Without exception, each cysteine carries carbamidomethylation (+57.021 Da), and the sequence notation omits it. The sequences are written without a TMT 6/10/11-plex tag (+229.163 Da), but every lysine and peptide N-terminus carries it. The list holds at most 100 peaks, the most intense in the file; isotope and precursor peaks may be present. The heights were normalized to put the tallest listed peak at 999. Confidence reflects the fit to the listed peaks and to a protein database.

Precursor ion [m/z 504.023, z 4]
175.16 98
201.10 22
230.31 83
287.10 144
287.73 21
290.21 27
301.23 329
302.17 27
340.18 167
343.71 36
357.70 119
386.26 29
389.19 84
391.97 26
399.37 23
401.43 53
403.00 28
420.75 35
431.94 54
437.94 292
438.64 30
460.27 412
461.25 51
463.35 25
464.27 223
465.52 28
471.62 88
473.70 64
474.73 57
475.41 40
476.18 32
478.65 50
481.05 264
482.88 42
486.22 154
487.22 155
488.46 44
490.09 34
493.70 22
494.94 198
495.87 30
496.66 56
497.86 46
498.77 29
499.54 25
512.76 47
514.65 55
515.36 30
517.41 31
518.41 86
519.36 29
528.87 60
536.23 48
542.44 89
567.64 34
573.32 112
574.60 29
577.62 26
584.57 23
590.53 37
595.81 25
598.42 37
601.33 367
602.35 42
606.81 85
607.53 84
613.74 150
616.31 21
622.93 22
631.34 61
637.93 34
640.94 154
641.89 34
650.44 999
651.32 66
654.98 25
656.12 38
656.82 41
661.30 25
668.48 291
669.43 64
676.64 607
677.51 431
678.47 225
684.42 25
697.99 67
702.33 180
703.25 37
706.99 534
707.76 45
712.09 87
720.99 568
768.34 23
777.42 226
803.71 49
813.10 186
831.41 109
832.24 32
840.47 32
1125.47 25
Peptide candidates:
* YAHLSARPADEIAVDR [very high]
Monoisotopic mass: 2012.0642 Da
Explained intensity: 54%
Cleavages seen: 10 of 15
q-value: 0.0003
Protein: Fascin (FSCN1, Q16658)
Location: 152-167
Observed mass: 2012.063 Da
Order not shown by the fragments: Y1-A2, A6-D10
Peaks accounted for:
* 650.44 = y12++
* 720.99 = b11++
* 706.99 = y13++
* 460.27 = y4
* 601.33 = b3
* 301.23 = b3++
* 437.94 = b10+++
* 481.05 = b11+++
* 777.42 = b12++
* 464.27 = b2
* 813.10 = b13++
* 702.33 = y6
* 613.74 = b15+++
* 287.10 = y5++
* 357.70 = b4++
* 573.32 = y5
* 175.16 = y1
* 542.44 = b13+++
* 471.62 = y13+++
* 712.09 = b11-H2O++
* 606.81 = y11++
* 389.19 = y3
* 461.25 = y4 isotope
* 602.35 = b3 isotope
* 703.25 = y6 isotope
* 290.21 = y2

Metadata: Sample source (organism): Homo sapiens. The sample: fraction: 18. The protein sample was treated with trypsin for digestion. These are CID spectra acquired on Orbitrap Fusion Lumos. Expect fragment mass errors of up to 0.5 m/z.